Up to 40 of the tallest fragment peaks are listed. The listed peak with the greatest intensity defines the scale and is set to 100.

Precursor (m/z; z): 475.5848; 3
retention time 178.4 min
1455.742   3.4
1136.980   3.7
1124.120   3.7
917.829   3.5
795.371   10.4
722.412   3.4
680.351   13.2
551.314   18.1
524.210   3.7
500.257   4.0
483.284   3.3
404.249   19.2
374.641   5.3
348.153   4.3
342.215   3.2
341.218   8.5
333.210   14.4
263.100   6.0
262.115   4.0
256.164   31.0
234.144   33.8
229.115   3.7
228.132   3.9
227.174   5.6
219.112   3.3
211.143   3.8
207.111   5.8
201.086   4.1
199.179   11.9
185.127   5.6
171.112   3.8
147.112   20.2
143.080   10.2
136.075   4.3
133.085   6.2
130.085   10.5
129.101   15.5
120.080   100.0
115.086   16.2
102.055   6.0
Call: AALLNFDEFAVSK
ID confidence: confident, 99%
Next best: none in contention
Mods: none | Calculated mass: 1423.7347 Da | Intensity explained: 86% | Bond coverage: 10 of 12 | Protein match: FH1/FH2 domain-containing protein 1 (FHOD1, Q9Y613) | Location: 718-730 | Taxon: Homo sapiens | Order not fixed by the main ion series: L4-N5
Matched peaks:
m/z 102.055: E immonium
m/z 115.086: a_2
m/z 120.080: F immonium
m/z 129.101: y_1-H2O
m/z 130.085: y_1-NH3
m/z 143.080: b_2
m/z 147.112: y_1
m/z 171.112: internal AV
m/z 185.127: internal AL
m/z 199.179: internal LL-CO
m/z 219.112: internal FA
m/z 227.174: internal LL
m/z 228.132: internal LN
m/z 234.144: y_2
m/z 256.164: b_3
m/z 262.115: internal NF
m/z 263.100: internal FD
m/z 333.210: y_3
m/z 341.218: internal LLN
m/z 348.153: internal EFA
m/z 404.249: y_4
m/z 483.284: b_5
m/z 551.314: y_5
m/z 680.351: y_6
m/z 795.371: y_7

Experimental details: The sample was taken from Homo sapiens. Recorded for this sample: material: colorectal tissue, microdissected cells (FFPE); clinical group: adenoma. Proteins were proteolysed with trypsin. Acquired with HCD fragmentation.